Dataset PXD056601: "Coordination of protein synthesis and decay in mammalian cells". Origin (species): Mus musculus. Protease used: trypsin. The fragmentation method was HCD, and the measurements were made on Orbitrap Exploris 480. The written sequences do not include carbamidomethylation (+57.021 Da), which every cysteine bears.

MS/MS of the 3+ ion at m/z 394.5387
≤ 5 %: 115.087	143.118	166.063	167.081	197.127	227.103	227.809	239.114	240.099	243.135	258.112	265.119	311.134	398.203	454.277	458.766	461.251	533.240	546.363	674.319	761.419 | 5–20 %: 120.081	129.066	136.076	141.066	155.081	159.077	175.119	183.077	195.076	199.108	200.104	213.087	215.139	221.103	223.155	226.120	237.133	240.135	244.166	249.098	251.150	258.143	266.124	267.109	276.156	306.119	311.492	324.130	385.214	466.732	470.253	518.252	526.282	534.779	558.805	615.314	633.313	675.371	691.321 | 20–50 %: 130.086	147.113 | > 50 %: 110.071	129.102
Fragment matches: 129.10 y1-H2O, 130.09 y1-NH3, 136.08 imm Y, 147.11 y1, 240.14 b2-H2O, 258.14 b2, 276.16 y2, 518.25 b8^2, 633.31 y5, 761.42 y6
Putative peptide: KEYKEDLEK 0.99
Elemental formula: C52H84N12O19
Explained intensity: 36%
Cleavages seen: 5 of 8
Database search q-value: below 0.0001
Protein's organism: Mus musculus
Precursor neutral mass: 1180.594 Da
Residues whose order the peaks leave open: K1-E2, E5-L7